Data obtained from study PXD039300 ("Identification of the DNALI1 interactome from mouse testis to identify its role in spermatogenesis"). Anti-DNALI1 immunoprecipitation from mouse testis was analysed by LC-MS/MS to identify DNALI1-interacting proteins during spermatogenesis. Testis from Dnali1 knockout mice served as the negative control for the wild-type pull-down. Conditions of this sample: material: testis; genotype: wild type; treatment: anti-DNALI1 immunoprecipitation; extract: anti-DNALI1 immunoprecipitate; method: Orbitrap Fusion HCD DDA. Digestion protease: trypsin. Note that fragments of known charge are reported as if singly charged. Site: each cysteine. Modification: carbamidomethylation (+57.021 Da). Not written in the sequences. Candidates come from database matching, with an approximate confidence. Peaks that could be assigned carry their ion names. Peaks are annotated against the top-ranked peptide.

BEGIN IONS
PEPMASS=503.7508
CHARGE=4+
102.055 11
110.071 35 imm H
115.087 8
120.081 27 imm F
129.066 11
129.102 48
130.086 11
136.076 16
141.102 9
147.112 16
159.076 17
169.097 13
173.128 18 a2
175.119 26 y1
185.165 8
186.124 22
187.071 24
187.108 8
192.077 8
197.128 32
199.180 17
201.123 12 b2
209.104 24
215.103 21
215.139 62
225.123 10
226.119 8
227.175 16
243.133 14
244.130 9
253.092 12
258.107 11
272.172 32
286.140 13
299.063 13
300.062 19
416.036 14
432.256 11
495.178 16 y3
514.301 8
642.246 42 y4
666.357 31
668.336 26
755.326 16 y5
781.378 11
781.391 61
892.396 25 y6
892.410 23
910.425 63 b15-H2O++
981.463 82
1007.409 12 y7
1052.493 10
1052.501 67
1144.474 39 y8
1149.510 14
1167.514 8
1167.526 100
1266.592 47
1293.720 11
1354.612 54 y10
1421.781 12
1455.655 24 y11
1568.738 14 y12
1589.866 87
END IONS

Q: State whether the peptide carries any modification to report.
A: The answer is no.

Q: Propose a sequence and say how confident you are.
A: VTDKLTPIHDHIFCCR
Certainty: very high
Alternative assignments: none close

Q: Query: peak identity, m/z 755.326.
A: m/z 755.326 is y5: the last 5 residues (IFCCR), charge 1+.

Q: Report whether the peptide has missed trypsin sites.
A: 1, on the C-terminal side of K4.